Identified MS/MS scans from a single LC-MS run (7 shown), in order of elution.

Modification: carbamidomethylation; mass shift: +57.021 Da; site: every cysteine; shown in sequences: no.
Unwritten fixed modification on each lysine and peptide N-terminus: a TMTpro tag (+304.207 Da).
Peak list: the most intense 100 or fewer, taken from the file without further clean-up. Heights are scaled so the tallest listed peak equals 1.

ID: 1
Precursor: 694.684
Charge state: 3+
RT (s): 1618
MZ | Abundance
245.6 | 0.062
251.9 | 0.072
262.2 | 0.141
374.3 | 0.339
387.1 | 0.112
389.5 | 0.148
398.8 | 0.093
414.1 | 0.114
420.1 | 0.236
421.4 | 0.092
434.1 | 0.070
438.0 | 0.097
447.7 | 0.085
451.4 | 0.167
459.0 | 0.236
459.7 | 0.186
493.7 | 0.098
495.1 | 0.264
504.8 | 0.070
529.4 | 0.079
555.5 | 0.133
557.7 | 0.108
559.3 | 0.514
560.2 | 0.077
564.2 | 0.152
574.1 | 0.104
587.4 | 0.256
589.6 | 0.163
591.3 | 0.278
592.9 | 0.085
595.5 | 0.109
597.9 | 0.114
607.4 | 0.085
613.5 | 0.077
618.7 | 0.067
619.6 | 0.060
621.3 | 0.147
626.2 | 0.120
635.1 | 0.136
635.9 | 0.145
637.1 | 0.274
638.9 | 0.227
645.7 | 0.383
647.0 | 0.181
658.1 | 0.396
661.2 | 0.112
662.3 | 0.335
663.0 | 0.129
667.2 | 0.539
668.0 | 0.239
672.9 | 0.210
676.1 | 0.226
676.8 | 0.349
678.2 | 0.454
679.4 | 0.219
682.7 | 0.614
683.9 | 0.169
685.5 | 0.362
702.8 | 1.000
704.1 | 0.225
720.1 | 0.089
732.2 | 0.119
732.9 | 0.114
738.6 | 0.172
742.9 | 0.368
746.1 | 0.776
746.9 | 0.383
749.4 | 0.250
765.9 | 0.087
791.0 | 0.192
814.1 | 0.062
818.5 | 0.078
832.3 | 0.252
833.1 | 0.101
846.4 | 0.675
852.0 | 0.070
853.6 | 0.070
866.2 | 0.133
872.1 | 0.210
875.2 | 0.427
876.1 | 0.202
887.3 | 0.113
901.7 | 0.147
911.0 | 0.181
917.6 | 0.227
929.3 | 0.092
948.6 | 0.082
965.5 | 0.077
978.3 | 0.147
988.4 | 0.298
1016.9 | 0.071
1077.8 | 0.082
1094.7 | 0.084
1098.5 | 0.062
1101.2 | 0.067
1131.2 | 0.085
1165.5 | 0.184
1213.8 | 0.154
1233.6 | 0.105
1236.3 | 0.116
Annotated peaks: 702.8 b12^2, 746.1 b13^2, 846.4 b6, 667.2 b11^2, 559.3 b9^2, 678.2 y7, 875.2 b16^2, 988.4 b8, 591.3 y6, 587.4 b3-H2O, 749.4 y8, 420.1 y4, 917.6 b7, 679.4 y7 isotope, 1165.5 y12, 911.0 b17^2, 262.2 y2, 1236.3 y13, 661.2 y7-NH3, 818.5 a6, 965.5 y10, 618.7 y13^2
Candidate sequences: {"AQTAAVAAEDTASGNSASR": "99%"}
Formula: C77[13C]7H141N25[15N]2O34 | Theoretical neutral mass: 2081.0310 Da | Neutral mass: 2081.030 Da

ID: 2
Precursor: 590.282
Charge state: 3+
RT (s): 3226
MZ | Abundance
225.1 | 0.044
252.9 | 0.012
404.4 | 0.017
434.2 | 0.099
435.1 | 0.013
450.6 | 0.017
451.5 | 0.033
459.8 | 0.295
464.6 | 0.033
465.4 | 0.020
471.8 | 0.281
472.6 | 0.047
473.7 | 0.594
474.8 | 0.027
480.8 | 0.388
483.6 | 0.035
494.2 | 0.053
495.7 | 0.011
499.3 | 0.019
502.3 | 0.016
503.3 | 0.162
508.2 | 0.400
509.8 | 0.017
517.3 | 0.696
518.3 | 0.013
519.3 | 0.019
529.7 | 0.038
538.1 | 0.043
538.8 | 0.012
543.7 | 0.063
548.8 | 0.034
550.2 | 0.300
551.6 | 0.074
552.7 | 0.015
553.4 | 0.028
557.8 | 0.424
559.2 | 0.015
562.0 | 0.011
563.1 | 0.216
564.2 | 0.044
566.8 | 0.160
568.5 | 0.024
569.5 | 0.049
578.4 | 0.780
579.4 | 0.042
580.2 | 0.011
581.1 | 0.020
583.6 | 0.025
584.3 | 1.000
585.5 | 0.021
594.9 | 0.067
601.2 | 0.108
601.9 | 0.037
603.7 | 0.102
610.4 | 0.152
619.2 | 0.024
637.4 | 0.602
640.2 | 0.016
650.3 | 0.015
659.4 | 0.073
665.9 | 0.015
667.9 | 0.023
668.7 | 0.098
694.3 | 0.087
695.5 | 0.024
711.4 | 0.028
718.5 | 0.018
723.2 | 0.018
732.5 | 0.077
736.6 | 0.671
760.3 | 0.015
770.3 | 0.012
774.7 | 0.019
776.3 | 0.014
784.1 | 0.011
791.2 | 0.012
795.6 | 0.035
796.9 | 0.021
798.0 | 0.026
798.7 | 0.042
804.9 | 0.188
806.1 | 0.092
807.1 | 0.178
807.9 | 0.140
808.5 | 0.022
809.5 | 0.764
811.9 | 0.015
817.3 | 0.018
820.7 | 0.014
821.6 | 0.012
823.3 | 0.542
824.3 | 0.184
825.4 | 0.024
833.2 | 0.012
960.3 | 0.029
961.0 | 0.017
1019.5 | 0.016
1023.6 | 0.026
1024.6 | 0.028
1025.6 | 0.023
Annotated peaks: 584.3 precursor-H2O^3, 809.5 b4, 517.3 b6^2, 637.4 y5, 473.7 b5^2, 823.3 y7, 557.8 b7-H2O^2, 508.2 b6-H2O^2, 480.8 y8^2, 550.2 y4, 471.8 y8-H2O^2, 563.1 b2, 824.3 y7 isotope, 566.8 b7^2, 610.4 b8^2, 601.2 b8-H2O^2, 603.7 y10^2, 434.2 b1, 668.7 y11^2, 694.3 b3, 732.5 b10^2, 564.2 b2 isotope, 798.0 b11^2, 619.2 y5-H2O, 695.5 b3 isotope
Candidate sequences: {"EEMDHSVSPFMR": "99%"}
Formula: C69[13C]7H118N18[15N]2O24S2 | Theoretical neutral mass: 1767.8245 Da | Species: Mus musculus | Neutral mass: 1767.824 Da

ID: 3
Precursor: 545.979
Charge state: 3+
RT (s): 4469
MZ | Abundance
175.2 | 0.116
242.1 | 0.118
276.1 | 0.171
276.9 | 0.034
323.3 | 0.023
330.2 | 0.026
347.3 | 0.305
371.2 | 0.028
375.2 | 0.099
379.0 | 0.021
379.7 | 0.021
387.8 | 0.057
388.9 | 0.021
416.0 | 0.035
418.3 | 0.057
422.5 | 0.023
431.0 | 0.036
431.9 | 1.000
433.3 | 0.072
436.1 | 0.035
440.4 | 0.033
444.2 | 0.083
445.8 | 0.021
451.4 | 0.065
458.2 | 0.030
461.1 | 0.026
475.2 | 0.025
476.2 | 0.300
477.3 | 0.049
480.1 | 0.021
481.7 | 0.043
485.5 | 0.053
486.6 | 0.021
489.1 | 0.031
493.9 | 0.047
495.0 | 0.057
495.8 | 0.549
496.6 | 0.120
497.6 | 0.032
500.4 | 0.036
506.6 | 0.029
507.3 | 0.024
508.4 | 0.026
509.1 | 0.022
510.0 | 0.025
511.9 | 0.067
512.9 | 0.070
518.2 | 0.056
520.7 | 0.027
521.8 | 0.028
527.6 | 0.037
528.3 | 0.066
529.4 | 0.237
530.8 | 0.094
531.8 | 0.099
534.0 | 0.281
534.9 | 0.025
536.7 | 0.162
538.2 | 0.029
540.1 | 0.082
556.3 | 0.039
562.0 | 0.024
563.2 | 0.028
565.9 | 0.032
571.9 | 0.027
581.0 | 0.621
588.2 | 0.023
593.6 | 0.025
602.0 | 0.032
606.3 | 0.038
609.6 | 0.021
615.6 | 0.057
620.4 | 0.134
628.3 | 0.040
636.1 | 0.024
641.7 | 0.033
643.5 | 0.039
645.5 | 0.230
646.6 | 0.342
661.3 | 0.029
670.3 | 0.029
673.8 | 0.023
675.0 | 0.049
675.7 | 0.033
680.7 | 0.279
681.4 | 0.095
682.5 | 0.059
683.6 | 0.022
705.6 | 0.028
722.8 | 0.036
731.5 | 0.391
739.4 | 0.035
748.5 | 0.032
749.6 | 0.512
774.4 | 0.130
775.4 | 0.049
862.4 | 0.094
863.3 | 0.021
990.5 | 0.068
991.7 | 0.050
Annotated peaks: 431.9 b5^2, 581.0 b8^2, 495.8 b6^2, 749.6 b4, 731.5 b11^2, 646.6 y6, 347.3 y3, 476.2 y4, 680.7 b10^2, 529.4 y5-H2O, 645.5 b9^2, 276.1 y2, 620.4 b3, 774.4 y7, 175.2 y1, 375.2 b4^2, 862.4 b5, 444.2 y8^2, 540.1 precursor-H2O^3, 990.5 b6, 991.7 b6 isotope, 775.4 y7 isotope, 477.3 y4 isotope, 507.3 b2, 863.3 b5 isotope
Candidate sequences: {"TTIELQVAEATR": "99%"}
Formula: C64[13C]7H123N17[15N]2O24 | Theoretical neutral mass: 1634.9164 Da | Species: Mus musculus | Neutral mass: 1634.915 Da

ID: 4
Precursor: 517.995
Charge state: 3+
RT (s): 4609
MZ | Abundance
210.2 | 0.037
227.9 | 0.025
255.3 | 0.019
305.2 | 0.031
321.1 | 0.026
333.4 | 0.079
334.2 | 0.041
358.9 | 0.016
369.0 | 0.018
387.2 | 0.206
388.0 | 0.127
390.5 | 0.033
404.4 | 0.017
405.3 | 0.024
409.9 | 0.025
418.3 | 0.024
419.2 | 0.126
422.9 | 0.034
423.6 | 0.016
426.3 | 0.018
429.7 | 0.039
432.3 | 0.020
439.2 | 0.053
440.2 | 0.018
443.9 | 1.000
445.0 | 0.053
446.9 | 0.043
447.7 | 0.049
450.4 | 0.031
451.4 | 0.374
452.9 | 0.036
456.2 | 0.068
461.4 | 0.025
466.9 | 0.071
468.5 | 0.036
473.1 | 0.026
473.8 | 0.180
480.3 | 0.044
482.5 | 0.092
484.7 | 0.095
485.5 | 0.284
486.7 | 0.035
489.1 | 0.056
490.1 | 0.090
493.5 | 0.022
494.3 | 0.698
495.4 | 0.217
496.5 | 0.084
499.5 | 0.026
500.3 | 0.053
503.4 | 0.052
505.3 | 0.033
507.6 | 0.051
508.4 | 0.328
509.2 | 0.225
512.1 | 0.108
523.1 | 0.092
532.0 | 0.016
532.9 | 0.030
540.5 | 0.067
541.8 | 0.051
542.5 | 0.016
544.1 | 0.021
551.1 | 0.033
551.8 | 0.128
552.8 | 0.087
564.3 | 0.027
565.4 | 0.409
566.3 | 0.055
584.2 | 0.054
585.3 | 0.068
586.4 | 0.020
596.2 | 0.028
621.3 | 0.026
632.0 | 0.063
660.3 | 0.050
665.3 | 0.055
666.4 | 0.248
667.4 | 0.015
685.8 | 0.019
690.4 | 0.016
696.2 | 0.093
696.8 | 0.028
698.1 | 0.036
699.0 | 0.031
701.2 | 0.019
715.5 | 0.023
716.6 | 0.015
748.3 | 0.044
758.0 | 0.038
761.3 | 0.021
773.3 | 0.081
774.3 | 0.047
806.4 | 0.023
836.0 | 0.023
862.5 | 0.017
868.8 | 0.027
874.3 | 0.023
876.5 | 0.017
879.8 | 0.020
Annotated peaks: 443.9 b6^2, 494.3 b7^2, 565.4 y3, 451.4 y1, 508.4 y2, 485.5 b7-H2O^2, 666.4 y4, 387.2 b5^2, 419.2 b1, 512.1 precursor-H2O^3, 523.1 b8^2, 566.3 y3 isotope, 660.3 b4, 667.4 y4 isotope
Candidate sequences: {"NGALLITGGK": "99%"}
Formula: C57[13C]14H124N14[15N]4O19 | Theoretical neutral mass: 1550.9641 Da | Species: Mus musculus | Neutral mass: 1550.963 Da

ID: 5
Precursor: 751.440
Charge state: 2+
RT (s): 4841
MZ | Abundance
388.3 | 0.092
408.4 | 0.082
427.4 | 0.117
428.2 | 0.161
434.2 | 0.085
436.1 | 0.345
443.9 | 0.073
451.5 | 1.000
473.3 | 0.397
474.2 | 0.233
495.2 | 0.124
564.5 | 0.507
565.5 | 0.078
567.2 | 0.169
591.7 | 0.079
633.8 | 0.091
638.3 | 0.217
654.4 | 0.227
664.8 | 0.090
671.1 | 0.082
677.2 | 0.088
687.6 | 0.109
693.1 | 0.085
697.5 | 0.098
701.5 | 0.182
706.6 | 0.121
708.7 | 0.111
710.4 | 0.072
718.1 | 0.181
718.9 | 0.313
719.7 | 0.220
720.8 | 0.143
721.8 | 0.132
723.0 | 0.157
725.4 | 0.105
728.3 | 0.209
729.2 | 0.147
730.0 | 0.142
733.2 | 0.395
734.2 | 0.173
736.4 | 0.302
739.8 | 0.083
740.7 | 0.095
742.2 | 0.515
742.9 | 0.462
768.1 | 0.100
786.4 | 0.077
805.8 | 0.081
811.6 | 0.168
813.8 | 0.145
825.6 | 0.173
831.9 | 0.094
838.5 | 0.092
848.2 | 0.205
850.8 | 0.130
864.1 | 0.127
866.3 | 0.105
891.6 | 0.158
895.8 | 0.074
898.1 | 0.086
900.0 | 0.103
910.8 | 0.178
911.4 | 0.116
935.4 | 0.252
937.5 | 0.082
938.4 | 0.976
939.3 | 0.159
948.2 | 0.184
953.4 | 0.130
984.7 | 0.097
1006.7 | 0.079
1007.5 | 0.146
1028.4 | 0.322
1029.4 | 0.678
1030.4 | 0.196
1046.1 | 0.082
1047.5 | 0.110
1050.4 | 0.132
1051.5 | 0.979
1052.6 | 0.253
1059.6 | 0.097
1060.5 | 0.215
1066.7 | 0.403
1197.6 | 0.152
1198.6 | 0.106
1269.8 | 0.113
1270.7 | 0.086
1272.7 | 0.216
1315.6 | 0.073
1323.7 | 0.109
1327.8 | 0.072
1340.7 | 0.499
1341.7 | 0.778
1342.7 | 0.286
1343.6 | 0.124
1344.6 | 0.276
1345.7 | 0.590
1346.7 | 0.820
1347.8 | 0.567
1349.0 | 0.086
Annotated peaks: 451.5 y1, 1051.5 b7, 938.4 b6, 742.2 precursor-H2O^2, 564.5 y2, 1066.7 y7, 436.1 b1, 1052.6 b7 isotope, 935.4 y6, 654.4 b3, 567.2 b2, 939.3 b6 isotope, 408.4 a1, 565.5 y2 isotope
Candidate sequences: {"MMSNGILK": "99%"}
Formula: C53[13C]14H118N12[15N]4O17S2 | Theoretical neutral mass: 1500.8653 Da | Neutral mass: 1500.865 Da

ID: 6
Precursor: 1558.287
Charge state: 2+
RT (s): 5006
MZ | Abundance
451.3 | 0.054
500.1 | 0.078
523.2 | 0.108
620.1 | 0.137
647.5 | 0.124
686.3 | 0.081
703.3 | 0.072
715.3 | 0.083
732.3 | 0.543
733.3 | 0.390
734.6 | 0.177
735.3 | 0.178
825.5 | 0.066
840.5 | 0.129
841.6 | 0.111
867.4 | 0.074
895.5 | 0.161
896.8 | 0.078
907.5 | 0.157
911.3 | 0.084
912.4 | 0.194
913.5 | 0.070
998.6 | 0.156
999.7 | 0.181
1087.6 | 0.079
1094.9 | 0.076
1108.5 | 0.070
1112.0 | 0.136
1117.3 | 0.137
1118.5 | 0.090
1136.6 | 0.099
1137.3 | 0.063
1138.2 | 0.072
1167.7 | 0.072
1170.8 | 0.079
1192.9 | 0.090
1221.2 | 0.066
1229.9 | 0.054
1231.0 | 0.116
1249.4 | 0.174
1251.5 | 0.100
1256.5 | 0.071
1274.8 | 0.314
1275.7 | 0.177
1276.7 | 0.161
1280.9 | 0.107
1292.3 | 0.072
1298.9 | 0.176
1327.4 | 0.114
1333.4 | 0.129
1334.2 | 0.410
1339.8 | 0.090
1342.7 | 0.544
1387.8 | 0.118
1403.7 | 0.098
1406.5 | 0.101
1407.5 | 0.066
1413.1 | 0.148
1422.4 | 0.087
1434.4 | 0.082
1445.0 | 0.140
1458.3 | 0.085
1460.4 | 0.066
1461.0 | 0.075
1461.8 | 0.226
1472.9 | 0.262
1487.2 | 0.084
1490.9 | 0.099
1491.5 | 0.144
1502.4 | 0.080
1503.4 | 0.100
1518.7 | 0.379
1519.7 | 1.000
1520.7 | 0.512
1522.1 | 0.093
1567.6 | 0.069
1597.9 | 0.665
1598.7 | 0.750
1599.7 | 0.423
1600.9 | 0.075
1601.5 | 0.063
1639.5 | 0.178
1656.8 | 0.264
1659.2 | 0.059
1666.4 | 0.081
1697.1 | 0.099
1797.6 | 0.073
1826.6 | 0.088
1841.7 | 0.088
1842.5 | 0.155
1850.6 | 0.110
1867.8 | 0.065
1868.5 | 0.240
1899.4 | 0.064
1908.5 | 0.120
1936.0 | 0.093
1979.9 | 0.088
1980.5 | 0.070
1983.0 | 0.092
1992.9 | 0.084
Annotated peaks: 1597.9 y10, 732.3 y4, 1518.7 b11, 1274.8 y8, 1275.7 y8 isotope, 895.5 y5, 998.6 b6, 840.5 b4, 1403.7 b10, 1841.7 b13, 911.3 b5, 451.3 y1
Candidate sequences: {"EWGYASHNGPDHWHELYPIAK": "99%"}
Formula: C133[13C]14H205N33[15N]4O38 | Theoretical neutral mass: 3114.5597 Da | Species: Mus musculus | Neutral mass: 3114.559 Da

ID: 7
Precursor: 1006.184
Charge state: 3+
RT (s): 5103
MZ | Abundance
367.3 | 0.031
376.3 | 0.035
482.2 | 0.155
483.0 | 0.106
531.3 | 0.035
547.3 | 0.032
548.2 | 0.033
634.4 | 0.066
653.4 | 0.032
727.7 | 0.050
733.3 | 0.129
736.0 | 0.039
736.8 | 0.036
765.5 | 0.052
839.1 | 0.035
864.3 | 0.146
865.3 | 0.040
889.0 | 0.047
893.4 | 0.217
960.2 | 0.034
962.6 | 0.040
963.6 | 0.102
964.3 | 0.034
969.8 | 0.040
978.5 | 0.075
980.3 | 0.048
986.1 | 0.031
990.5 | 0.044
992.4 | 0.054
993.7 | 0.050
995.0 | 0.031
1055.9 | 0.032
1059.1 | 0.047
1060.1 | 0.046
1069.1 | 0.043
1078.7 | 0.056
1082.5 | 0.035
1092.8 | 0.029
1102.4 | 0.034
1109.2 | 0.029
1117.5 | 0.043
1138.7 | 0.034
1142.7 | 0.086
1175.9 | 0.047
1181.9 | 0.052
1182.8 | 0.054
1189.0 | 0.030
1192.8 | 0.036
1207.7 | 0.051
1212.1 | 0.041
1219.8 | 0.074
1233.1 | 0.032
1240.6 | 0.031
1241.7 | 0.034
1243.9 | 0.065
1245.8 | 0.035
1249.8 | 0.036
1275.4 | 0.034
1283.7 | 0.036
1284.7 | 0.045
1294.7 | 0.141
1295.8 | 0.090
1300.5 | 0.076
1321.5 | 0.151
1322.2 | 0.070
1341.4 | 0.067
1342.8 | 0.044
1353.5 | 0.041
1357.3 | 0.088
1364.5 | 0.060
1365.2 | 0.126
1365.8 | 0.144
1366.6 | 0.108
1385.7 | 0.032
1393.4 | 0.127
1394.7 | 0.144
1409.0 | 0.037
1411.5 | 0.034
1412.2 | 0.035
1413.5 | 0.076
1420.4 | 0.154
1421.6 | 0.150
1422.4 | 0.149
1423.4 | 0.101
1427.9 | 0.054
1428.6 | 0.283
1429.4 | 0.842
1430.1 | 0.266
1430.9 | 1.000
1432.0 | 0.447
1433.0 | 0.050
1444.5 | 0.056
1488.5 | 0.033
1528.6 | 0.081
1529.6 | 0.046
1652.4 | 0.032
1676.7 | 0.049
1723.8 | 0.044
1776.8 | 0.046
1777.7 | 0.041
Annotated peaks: 482.2 y5^2, 1321.5 y20^2, 864.3 b6, 1365.8 y9, 1294.7 y8, 733.3 b5, 1365.2 b19^2, 1366.6 y9 isotope, 963.6 y5, 1295.8 y8 isotope, 1142.7 y16^2, 1528.6 y10, 634.4 b4, 1078.7 y6, 1207.7 y7, 889.0 y12^2, 1529.6 y10 isotope, 962.6 y13^2, 865.3 b6 isotope, 376.3 b1, 531.3 y4, 1240.6 b9
Candidate sequences: {"AGSNVMQTFTFYASEDKLENR": "99%"}
Formula: C120[13C]14H208N30[15N]4O42S | Theoretical neutral mass: 3015.5257 Da | Neutral mass: 3015.530 Da

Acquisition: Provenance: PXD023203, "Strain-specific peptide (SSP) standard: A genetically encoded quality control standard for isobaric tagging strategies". The sample was taken from Mus musculus. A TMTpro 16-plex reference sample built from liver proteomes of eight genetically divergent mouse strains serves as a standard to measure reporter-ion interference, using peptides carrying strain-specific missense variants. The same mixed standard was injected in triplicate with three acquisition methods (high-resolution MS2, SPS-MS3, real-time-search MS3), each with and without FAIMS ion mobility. Recorded for this sample: material: liver; mixed channels: liver from 8 mouse strains (129S1/SvImJ, A/J, C57BL/6J, CAST/EiJ, NOD/ShiLtJ, NZO/HlLtJ, PWK/PhJ, WSB/EiJ). The protein sample was treated with trypsin for digestion. Instrument and fragmentation method: Orbitrap Eclipse, CID. Low-resolution MS/MS; allow 0.5 m/z on fragment masses.